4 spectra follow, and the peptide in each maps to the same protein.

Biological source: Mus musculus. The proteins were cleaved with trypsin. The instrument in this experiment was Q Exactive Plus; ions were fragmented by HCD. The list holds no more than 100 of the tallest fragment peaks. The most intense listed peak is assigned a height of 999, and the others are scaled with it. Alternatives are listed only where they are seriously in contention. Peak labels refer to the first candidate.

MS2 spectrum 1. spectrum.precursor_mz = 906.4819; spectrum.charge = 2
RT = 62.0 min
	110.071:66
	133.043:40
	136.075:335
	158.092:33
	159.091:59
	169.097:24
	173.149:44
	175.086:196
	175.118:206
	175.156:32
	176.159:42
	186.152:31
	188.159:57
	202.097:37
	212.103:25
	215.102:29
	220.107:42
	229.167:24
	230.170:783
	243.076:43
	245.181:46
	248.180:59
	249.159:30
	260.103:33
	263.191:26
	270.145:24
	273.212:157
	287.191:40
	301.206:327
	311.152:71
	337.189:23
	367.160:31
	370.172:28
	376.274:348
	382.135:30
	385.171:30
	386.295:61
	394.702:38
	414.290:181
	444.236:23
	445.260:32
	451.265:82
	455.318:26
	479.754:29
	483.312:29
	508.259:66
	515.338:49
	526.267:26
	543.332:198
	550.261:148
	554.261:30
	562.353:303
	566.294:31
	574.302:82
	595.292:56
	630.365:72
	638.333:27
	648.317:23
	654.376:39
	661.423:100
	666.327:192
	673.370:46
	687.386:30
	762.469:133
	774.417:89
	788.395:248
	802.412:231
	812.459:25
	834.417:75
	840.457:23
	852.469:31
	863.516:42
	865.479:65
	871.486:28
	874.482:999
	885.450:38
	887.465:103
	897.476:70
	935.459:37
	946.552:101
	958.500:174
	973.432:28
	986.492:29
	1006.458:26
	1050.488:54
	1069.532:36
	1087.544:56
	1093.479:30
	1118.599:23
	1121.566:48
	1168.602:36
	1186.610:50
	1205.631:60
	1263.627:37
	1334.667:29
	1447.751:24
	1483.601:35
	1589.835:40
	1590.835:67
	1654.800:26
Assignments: imm W (159.091) | tag ion (230.170) | a1 (273.212) | b1 (301.206) | y1 (376.274) | a2 (386.295) | b2 (414.290) | a3 (515.338) | b3 (543.332) | y2 (562.353) | b4 (630.365) | y3 (661.423) | b5 (687.386) | y4 (762.469) | a6 (774.417) | b6 (802.412) | y5 (863.516) | p-64^2+ (874.482) | b7-64 (885.450) | p-18^2+ (897.476) | y6-64 (946.552) | b8-64 (986.492) | b8 (1050.488) | b9-64 (1087.544) | y8-64 (1118.599) | b10-64 (1186.610) | y9-64 (1205.631) | y10-64 (1334.667) | y11-64 (1447.751)
Possible sequences: {"(tmt)-ALESGDM(ox)TTVWK(tmt)": "very high, 99%"}

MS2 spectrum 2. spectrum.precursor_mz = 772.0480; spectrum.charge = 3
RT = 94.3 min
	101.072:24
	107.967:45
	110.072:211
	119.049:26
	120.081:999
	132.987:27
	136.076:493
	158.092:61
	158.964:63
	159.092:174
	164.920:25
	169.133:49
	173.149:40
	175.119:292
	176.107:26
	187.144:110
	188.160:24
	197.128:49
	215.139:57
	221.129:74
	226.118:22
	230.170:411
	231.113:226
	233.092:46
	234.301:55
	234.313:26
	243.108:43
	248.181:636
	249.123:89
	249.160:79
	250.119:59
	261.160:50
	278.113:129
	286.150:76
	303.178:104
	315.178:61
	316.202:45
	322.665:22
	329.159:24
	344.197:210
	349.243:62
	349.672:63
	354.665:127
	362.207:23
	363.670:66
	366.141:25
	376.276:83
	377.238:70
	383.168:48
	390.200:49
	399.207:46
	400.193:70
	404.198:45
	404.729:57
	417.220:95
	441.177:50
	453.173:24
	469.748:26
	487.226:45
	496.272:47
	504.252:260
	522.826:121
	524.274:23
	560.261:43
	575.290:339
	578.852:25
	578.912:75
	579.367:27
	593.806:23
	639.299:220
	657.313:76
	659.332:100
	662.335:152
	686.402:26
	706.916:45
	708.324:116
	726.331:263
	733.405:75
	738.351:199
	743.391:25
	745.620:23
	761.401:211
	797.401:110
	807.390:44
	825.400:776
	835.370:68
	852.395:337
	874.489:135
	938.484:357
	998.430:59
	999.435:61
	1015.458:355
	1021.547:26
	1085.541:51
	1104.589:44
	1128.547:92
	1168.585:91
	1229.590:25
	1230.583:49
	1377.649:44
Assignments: imm Q (101.072) | imm F (120.081) | imm Y (136.076) | y1-17 (158.092) | y1 (175.119) | internal TL-28 (187.144) | internal TL-18 (197.128) | internal TL (215.139) | internal FT-28 (221.129) | tag ion (230.170) | internal FT-18 (231.113) | internal NQ (243.108) | internal FT (249.123) | internal YN-28 (250.119) | internal IF (261.160) | internal YN (278.113) | y2-17 (286.150) | y2 (303.178) | internal IFT-18 (344.197) | a1 (349.243) | internal IFT (362.207) | b1 (377.238) | y3-18 (399.207) | y3-17 (400.193) | y3 (417.220) | internal YNY (441.177) | y4-17 (487.226) | y4 (504.252) | b2 (524.274) | y5 (575.290) | b3 (639.299) | b4-64 (662.335) | b4-18 (708.324) | b4 (726.331) | y6 (738.351) | b5-64 (761.401) | a5 (797.401) | b5-18 (807.390) | b5 (825.400) | y7-17 (835.370) | y7 (852.395) | b6-64 (874.489) | b6 (938.484) | y8-17 (998.430) | y8-17 isotope (999.435) | y8 (1015.458) | y9 (1128.547) | b8-18 (1168.585) | y10 (1229.590)
Possible sequences: {"(tmt)-FM(ox)DSVIFTLYNYASNQR": "very high, 99%"}

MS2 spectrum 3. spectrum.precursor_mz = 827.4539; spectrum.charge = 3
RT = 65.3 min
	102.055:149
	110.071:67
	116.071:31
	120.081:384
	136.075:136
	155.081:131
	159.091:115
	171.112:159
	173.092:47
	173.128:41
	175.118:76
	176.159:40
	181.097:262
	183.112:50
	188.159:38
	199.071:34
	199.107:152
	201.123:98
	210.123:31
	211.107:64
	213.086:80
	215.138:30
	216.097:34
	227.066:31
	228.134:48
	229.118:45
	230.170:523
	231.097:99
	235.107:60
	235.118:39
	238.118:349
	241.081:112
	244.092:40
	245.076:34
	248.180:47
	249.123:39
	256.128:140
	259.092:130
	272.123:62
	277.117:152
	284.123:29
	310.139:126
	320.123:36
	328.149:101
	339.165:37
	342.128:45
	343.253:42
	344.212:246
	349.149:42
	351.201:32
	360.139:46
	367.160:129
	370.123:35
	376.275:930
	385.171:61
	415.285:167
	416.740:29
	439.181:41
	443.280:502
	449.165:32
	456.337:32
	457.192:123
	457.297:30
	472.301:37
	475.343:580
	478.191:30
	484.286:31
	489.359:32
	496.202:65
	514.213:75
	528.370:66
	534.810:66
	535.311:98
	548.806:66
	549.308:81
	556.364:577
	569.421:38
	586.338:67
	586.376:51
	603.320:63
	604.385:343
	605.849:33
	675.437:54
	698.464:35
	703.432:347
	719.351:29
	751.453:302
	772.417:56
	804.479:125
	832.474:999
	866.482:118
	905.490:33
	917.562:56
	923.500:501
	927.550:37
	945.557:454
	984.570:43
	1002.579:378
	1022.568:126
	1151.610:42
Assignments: imm E (102.055) | imm F (120.081) | internal GP (155.081) | internal IG (171.112) | internal PT-18 (181.097) | internal PT (199.107) | internal EV-28 (201.123) | internal EV-18 (211.107) | internal TE-18 (213.086) | internal EV (229.118) | tag ion (230.170) | internal TE (231.097) | internal GPT-18 (238.118) | internal EE-18 (241.081) | internal FE-28 (249.123) | internal GPT (256.128) | internal EE (259.092) | internal VGD (272.123) | internal FE (277.117) | internal PTE-18 (310.139) | internal GDF (320.123) | internal PTE (328.149) | internal TEE-18 (342.128) | b1 (344.212) | internal TEE (360.139) | y1 (376.275) | internal GPTE (385.171) | a2 (415.285) | b2 (443.280) | internal GDFE (449.165) | internal PTEE (457.192) | y2 (475.343) | a3 (528.370) | b3 (556.364) | y3-18 (586.376) | y3 (604.385) | a4 (675.437) | b4 (703.432) | y4 (751.453) | a5 (804.479) | b5 (832.474) | y5 (866.482) | y6-18 (905.490) | a6 (917.562) | y6 (923.500) | b6-18 (927.550) | b6 (945.557) | b7-18 (984.570) | b7 (1002.579) | y7 (1022.568) | y8 (1151.610)
Possible sequences: {"(tmt)-NVIFEIGPTEEVGDFEVK(tmt)": "high, 90%"}

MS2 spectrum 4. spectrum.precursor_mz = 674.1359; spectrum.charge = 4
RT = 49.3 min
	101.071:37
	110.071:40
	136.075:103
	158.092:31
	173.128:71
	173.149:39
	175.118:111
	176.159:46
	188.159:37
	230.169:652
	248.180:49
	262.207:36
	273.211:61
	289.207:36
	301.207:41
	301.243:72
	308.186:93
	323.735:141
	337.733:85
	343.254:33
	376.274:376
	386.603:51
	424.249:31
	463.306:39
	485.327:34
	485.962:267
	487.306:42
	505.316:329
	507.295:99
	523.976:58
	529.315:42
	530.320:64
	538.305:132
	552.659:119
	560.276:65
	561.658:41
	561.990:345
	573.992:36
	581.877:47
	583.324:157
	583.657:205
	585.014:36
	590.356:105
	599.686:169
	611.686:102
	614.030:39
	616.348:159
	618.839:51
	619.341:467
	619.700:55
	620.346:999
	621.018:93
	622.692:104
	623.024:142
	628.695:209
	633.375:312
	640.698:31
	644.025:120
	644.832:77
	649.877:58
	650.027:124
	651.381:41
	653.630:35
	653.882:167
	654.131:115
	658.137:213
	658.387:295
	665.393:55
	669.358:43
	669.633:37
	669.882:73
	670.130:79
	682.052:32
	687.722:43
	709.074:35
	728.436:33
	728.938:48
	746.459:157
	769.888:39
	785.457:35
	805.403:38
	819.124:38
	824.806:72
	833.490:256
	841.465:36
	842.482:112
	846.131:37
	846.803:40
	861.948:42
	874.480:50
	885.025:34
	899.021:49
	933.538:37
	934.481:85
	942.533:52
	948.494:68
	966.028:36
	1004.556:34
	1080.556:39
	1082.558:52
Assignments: imm Q (101.071) | tag ion (230.169) | a1 (289.207) | y3-18^2+ (308.186) | b2^2+ (337.733) | y1 (376.274) | y2-18 (487.306) | y2 (505.316) | b7^3+ (507.295) | b9^3+ (583.324) | b9^3+ isotope (583.657) | y3-17 (616.348) | b10^3+ (621.018) | y3 (633.375) | b11^3+ (650.027) | p-64^4+ (658.137) | p-64^4+ isotope (658.387) | p-18^4+ (669.633) | p-17^4+ (669.882) | p-17^4+ isotope (670.130) | b12^3+ (687.722) | y4 (746.459) | y5 (833.490) | b9^2+ (874.480) | b11-17^2+ (966.028)
Possible sequences: {"(tmt)-SK(tmt)PM(ox)K(tmt)EDNNLSLQEK(tmt)": "very high, 99%"}

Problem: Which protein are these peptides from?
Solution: Ras GTPase-activating-like protein IQGAP1 (Iqgap1, Q9JKF1).